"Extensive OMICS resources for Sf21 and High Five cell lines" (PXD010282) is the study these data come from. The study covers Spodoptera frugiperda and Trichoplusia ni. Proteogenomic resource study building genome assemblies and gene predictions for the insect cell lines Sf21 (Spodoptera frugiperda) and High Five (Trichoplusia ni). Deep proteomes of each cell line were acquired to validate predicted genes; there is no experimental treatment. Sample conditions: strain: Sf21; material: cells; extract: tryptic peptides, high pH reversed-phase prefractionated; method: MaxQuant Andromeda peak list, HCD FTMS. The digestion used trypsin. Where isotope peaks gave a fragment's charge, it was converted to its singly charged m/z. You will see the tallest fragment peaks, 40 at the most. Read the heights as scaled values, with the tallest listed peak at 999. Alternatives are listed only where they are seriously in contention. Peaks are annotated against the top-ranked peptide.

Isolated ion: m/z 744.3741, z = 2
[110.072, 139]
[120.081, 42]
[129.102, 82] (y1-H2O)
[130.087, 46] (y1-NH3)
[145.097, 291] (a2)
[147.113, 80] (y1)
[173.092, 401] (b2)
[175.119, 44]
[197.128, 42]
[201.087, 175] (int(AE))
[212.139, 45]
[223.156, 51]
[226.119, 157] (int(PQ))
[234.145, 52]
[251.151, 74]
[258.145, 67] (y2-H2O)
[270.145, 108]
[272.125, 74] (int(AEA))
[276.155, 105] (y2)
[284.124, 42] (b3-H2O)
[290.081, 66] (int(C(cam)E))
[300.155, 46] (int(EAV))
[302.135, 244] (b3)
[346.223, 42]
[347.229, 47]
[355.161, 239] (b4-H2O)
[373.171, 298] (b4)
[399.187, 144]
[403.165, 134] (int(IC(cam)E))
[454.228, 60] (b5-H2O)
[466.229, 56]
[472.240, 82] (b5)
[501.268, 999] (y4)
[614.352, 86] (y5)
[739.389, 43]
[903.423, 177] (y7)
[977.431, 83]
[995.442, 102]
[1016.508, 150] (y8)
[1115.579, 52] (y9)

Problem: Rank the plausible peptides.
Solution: TAEAVIC(cam)EIPQEK (0.99)

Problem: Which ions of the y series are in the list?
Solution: y1, y2, y4, y5, y7, y8 and y9.